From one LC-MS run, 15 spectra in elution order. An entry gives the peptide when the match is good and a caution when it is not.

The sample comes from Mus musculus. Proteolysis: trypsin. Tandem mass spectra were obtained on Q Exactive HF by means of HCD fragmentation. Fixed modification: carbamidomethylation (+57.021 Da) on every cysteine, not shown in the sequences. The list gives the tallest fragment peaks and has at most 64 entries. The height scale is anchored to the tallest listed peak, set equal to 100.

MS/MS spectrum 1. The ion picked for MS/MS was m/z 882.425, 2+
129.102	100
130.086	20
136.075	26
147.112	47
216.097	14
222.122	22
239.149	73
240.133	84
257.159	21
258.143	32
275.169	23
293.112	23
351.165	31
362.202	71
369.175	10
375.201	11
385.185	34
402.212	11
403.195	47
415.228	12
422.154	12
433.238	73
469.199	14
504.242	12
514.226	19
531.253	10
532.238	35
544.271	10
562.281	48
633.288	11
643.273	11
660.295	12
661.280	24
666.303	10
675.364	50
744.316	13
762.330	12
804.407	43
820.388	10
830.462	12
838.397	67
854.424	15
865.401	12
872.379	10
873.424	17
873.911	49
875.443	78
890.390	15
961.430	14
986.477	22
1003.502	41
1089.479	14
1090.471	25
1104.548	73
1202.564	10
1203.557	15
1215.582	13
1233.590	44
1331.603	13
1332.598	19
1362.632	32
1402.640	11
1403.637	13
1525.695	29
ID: no confident match

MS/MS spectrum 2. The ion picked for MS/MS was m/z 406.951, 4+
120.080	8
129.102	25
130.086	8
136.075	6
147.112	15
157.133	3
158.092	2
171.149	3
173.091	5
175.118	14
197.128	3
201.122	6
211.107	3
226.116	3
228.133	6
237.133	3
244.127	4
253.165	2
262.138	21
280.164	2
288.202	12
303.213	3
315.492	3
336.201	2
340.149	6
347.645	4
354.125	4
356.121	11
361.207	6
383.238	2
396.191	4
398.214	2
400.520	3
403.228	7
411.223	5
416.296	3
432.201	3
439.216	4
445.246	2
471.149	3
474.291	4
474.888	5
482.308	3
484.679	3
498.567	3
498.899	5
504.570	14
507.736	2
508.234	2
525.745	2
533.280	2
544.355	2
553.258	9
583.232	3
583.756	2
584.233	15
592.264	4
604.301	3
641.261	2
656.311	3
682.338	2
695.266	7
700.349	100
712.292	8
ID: IAEKDEEIDQLKR plus a calcium ion in place of two protons (+37.947 Da), site not determined (confidence 40%)
Annotation: 157.133: a2 | 158.092: y1-17 | 175.118: y1 | 303.213: y2 | 416.296: y3 | 504.570: y12^3+ | 525.745: y8-18^2+ | 544.355: y4 | 583.756: y9-17^2+ | 592.264: y9^2+ | 656.311: y10^2+

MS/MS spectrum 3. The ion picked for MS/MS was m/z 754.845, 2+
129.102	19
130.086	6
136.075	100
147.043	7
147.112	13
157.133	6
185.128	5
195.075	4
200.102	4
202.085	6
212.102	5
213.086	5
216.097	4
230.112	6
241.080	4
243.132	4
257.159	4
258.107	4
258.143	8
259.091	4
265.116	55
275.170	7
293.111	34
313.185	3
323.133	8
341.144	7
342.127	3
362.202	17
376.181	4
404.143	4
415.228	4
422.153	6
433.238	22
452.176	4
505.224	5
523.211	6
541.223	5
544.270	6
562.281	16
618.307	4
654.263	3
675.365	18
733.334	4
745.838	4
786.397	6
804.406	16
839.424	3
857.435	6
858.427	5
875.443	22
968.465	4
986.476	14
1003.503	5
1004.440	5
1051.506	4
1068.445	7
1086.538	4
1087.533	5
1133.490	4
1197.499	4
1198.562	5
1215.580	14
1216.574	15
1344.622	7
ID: YEETQ(-nh3)AELEASQK (confidence 40%)
Annotation: 129.102: y1-18 | 130.086: y1-17 | 136.075: imm. Y | 147.112: y1 | 195.075: int. TQ(-nh3)-18 | 213.086: int. TQ(-nh3) | 216.097: int. SQ | 241.080: int. EE-18 | 243.132: int. EL | 257.159: y2-18 | 258.143: y2-17 | 259.091: int. EE | 265.116: a2 | 275.170: y2 | 293.111: b2 | 342.127: int. ETQ(-nh3) | 362.202: y3 | 404.143: b3-18 | 415.228: y4-18 | 422.153: b3 | 433.238: y4 | 544.270: y10^2+ | 562.281: y5 | 675.365: y6 | 745.838: precursor-18^2+ | 786.397: y7-18 | 804.406: y7 | 857.435: y8-18 | 875.443: y8 | 968.465: y9-18 | 986.476: y9 | 1198.562: y11-18 | 1216.574: y11

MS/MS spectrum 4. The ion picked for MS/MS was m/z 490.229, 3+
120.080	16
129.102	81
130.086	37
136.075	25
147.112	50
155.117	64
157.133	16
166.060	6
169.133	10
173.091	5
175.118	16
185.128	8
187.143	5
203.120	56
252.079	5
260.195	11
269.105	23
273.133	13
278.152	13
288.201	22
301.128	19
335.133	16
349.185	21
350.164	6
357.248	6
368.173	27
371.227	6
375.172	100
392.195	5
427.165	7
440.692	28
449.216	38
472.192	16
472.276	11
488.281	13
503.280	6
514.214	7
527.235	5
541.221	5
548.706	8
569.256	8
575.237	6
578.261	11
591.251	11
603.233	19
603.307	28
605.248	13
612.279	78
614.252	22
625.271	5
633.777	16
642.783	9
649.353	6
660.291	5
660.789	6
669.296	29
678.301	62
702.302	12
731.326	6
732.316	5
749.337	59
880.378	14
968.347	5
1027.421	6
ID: IAEKDEEIDQLK with a calcium ion in place of two protons (+37.947 Da); the site is not settled (confidence 90%)
Annotation: 129.102: y1-18 | 130.086: y1-17 | 147.112: y1 | 157.133: a2 | 185.128: b2 | 260.195: y2 | 371.227: y3-17 | 427.165: b7^2+ | 503.280: y4 | 514.214: y8^2+ | 541.221: b9^2+ | 569.256: y9-18^2+ | 578.261: y9^2+ | 605.248: b10^2+ | 633.777: y10-18^2+ | 642.783: y10^2+ | 669.296: y11-18^2+ | 678.301: y11^2+ | 1027.421: y8

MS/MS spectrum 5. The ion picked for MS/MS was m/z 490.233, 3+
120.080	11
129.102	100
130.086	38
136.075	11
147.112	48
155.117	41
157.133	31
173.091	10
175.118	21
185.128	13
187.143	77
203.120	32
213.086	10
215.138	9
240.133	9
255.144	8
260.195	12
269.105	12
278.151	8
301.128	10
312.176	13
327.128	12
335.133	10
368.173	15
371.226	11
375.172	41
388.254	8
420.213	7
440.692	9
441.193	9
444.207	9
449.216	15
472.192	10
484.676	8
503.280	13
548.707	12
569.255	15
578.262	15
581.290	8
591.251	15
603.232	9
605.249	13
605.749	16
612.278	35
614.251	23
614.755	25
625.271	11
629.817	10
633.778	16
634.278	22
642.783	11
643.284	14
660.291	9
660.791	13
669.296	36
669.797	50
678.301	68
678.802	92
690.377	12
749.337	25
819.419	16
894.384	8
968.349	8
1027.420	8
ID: IAEKDEEIDQLK with a potassium ion in place of a proton (+37.956 Da) (unlocalised) (confidence 90%)
Annotation: 129.102: y1-18 | 130.086: y1-17 | 147.112: y1 | 157.133: a2 | 185.128: b2 | 260.195: y2 | 371.226: y3-17 | 388.254: y3 | 444.207: int. AEKD | 503.280: y4 | 569.255: y9-18^2+ | 578.262: y9^2+ | 605.249: b10^2+ | 605.749: b10^2+ M+1 | 633.778: y10-18^2+ | 634.278: y10-17^2+ | 642.783: y10^2+ | 643.284: y10^2+ M+1 | 669.296: y11-18^2+ | 669.797: y11-17^2+ | 678.301: y11^2+ | 678.802: y11^2+ M+1 | 894.384: y7-18 | 1027.420: y8

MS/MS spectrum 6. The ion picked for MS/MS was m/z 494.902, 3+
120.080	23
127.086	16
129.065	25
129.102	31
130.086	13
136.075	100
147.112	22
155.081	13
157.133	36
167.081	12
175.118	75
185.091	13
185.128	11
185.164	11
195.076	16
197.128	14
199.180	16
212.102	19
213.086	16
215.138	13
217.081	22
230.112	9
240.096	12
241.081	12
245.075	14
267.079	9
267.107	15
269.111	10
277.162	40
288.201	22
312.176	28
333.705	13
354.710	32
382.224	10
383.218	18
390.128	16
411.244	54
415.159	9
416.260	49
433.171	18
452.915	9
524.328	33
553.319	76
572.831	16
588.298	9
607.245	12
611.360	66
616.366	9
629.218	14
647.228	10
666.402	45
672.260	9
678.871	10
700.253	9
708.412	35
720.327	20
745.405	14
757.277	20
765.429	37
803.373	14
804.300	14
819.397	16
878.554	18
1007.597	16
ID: QEYD(-h2o)EAGPSIVHR (confidence 70%); or QEYDE(-h2o)AGPSIVHR (confidence 20%)
Annotation (top candidate): 136.075: imm. Y | 175.118: y1 | 230.112: a2 | 240.096: b2-18 | 241.081: b2-17 | 312.176: y2 | 354.710: y6^2+ | 383.218: y7^2+ | 390.128: int. EYD(-h2o) | 411.244: y3 | 524.328: y4 | 611.360: y5 | 629.218: b5-18 | 647.228: b5 | 700.253: b6-18 | 708.412: y6 | 757.277: b7-18 | 765.429: y7

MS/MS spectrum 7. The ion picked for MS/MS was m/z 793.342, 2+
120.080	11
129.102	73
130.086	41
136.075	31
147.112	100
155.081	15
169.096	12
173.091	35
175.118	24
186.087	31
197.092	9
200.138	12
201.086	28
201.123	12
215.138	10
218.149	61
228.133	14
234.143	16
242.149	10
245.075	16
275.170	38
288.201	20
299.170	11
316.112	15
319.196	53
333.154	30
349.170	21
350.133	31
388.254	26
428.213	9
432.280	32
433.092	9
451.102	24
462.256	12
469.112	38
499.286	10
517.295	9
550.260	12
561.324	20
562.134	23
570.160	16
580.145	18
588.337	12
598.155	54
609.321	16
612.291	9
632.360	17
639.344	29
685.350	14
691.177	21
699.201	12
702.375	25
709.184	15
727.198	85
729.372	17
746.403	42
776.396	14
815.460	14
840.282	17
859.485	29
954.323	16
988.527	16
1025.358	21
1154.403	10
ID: AEDEEEINAELTAK plus an aluminium ion in place of three protons (+23.958 Da), site not determined (confidence 90%)
Annotation: 129.102: y1-18 | 130.086: y1-17 | 147.112: y1 | 173.091: a2 | 186.087: int. NA | 200.138: y2-18 | 201.086: b2 | 201.123: y2-17 | 215.138: int. LT | 218.149: y2 | 228.133: int. IN | 245.075: int. ED | 299.170: int. INA | 316.112: b3 | 319.196: y3 | 428.213: int. EINA | 432.280: y4 | 451.102: b4-18 | 469.112: b4 | 561.324: y5 | 570.160: a5 | 580.145: b5-18 | 598.155: b5 | 632.360: y6 | 699.201: a6 | 709.184: b6-18 | 727.198: b6 | 729.372: y7-17 | 746.403: y7 | 840.282: b7 | 859.485: y8 | 954.323: b8 | 988.527: y9 | 1025.358: b9 | 1154.403: b10

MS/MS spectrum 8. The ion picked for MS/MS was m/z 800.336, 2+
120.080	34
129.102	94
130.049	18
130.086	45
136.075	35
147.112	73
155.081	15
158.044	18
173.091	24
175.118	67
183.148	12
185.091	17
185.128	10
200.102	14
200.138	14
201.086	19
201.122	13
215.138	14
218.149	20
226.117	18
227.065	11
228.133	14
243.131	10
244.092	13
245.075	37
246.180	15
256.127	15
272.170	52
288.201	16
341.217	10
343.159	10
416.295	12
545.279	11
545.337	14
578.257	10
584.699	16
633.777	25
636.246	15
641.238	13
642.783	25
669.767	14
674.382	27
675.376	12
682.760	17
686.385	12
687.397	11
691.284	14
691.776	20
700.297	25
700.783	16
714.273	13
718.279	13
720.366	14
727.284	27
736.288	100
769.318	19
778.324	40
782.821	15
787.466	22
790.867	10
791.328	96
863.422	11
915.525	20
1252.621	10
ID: unassigned

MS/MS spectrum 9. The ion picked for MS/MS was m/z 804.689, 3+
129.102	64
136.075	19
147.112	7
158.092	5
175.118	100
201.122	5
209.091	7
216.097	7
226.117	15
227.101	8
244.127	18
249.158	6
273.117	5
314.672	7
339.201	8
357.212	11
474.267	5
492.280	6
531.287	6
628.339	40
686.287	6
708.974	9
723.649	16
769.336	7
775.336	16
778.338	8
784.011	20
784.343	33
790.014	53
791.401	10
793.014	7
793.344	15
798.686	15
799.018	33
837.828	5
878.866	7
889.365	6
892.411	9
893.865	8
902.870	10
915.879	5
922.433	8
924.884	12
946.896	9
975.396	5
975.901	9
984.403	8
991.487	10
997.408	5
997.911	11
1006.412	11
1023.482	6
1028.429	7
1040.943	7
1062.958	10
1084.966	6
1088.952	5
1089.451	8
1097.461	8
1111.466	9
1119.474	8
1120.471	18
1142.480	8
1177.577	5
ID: unidentified

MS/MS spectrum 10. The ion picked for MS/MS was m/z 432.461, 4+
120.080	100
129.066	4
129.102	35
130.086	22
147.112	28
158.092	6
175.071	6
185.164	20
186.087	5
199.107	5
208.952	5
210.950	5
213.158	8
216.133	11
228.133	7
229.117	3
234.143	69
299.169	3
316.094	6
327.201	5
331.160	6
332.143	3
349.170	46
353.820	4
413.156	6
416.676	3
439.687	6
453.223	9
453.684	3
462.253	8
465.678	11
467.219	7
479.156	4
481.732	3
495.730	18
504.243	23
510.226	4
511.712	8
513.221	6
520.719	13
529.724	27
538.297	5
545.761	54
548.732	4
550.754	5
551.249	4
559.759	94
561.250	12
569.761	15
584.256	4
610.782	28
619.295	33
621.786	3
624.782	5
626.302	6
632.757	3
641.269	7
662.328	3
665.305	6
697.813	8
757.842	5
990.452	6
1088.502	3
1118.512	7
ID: VLNASAIPEGQFIDSK with a calcium ion in place of two protons (+37.947 Da) (unlocalised) (confidence 90%)
Annotation: 120.080: imm. F | 129.102: y1-18 | 130.086: y1-17 | 147.112: y1 | 158.092: int. NA-28 | 185.164: a2 | 186.087: int. NA | 213.158: b2 | 216.133: y2-18 | 228.133: int. LN | 229.117: int. ID | 234.143: y2 | 299.169: int. LNA | 327.201: b3 | 331.160: y3-18 | 332.143: y3-17 | 349.170: y3 | 462.253: y4 | 504.243: int. QFID | 520.719: y9-18^2+ | 529.724: y9^2+ | 538.297: b6-18 | 621.786: y11^2+ | 665.305: y12^2+ | 757.842: y14^2+ | 990.452: b10 | 1118.512: b11

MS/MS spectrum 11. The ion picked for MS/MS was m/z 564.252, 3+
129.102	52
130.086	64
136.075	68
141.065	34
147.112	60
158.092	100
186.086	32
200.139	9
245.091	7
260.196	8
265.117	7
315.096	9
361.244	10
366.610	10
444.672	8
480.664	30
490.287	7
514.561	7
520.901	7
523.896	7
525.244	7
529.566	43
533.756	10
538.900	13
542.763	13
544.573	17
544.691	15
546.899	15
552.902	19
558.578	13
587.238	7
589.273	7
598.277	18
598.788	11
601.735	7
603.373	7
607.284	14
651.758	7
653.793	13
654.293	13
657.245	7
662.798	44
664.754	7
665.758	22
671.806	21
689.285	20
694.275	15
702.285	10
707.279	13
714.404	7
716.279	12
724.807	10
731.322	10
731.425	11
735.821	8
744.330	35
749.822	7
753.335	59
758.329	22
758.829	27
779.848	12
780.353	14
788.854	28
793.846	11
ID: NAYEESLDQLETLK, carrying a calcium ion in place of two protons (+37.947 Da) at an undetermined site (confidence 90%)
Annotation: 129.102: y1-18 | 130.086: y1-17 | 136.075: imm. Y | 147.112: y1 | 158.092: a2 | 186.086: b2 | 260.196: y2 | 361.244: y3 | 490.287: y4 | 533.756: y9-18^2+ | 542.763: y9^2+ | 558.578: precursor-17^3+ | 598.277: y10-18^2+ | 603.373: y5 | 607.284: y10^2+ | 662.798: y11-18^2+ | 671.806: y11^2+ | 694.275: b6 | 714.404: y6-17 | 731.425: y6 | 744.330: y12-18^2+ | 753.335: y12^2+ | 779.848: y13-18^2+ | 780.353: y13-17^2+ | 788.854: y13^2+

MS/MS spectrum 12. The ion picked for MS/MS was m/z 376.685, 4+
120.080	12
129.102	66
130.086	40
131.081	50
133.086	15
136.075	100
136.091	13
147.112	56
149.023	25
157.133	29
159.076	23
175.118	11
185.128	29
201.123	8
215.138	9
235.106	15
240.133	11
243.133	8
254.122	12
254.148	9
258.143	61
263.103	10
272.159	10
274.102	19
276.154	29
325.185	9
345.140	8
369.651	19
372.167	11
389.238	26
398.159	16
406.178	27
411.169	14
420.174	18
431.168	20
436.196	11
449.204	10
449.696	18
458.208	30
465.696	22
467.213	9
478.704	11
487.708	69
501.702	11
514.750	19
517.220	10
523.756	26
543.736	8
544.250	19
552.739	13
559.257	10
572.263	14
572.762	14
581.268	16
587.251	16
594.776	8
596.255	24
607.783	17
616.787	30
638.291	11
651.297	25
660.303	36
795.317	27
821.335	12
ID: no confident match

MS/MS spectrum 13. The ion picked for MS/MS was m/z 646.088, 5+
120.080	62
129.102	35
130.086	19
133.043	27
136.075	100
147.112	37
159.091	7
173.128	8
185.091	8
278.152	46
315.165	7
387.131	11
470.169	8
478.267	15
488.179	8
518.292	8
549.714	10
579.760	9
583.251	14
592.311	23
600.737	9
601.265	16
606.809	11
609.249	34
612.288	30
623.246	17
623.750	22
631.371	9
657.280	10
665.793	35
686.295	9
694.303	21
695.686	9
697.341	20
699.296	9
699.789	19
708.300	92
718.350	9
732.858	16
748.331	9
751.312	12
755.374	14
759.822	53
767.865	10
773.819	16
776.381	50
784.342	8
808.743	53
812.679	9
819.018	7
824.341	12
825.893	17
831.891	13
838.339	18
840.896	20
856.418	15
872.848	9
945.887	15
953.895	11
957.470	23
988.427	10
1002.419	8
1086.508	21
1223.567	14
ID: CPETLFQPSFIGMESAGIHETTYNSIMK, carrying a calcium ion in place of two protons (+37.947 Da) at an undetermined site (confidence 90%)
Annotation: 120.080: imm. F | 129.102: y1-18 | 130.086: y1-17 | 133.043: a1 | 136.075: imm. Y | 147.112: y1 | 185.091: int. PS | 278.152: y2 | 315.165: int. NSI | 387.131: b3 | 470.169: b4-18 | 478.267: y4 | 488.179: b4 | 583.251: b5-18 | 592.311: y5 | 601.265: b5 | 612.288: y10^2+ | 697.341: y12^2+ | 732.858: y13^2+ | 748.331: b6 | 755.374: y6 | 767.865: y14-17^2+ | 776.381: y14^2+ | 784.342: y21^3+ | 856.418: y7 | 953.895: y17^2+ | 957.470: y8 | 1086.508: y9 | 1223.567: y10

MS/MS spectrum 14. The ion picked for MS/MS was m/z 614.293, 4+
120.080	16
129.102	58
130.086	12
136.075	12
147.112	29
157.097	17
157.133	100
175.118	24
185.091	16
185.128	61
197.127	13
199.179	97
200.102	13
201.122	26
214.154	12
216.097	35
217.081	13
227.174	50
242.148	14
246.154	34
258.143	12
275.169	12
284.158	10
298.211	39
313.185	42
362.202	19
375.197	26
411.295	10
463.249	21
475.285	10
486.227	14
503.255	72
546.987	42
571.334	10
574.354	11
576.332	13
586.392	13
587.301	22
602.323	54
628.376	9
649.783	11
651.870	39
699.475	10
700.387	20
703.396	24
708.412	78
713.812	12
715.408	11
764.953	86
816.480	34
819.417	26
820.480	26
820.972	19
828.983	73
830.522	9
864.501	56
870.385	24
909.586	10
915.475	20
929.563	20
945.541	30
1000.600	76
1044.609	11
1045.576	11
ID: KLETDISQIQGEMEDIVQEAR plus a sodium ion in place of a proton (+21.982 Da), site not determined (confidence 90%)
Annotation: 175.118: y1 | 246.154: y2 | 375.197: y3 | 486.227: y4-17 | 503.255: y4 | 587.301: b5 | 602.323: y5 | 649.783: y11^2+ | 700.387: b6 | 713.812: y12^2+ | 715.408: y6 | 870.385: b15^2+ | 915.475: b8

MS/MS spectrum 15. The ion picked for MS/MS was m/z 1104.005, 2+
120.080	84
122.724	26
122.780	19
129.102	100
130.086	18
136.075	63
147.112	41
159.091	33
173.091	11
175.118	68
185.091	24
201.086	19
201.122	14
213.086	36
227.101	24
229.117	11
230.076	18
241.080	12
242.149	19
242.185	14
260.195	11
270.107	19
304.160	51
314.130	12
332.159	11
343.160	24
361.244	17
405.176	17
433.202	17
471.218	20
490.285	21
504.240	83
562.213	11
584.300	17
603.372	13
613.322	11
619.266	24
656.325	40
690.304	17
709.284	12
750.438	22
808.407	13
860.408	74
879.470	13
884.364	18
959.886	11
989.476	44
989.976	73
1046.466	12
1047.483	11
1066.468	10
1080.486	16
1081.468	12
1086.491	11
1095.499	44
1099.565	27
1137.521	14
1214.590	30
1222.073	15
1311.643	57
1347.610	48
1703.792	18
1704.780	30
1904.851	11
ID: NDLQLQVQAEADGLADAEER and a sodium ion in place of a proton (+21.982 Da), position not fixed by the fragments (confidence 90%)
Species: Mus musculus
Annotation: 175.118: y1 | 230.076: b2 | 242.149: int. GLA | 304.160: y2 | 343.160: b3 | 433.202: y3 | 471.218: b4 | 504.240: y4 | 584.300: b5 | 619.266: y5 | 690.304: y6 | 860.408: y8 | 989.476: y18^2+ | 989.976: y18^2+ M+1 | 1046.466: y10 | 1095.499: precursor-17^2+ | 1347.610: b12 | 1703.792: b16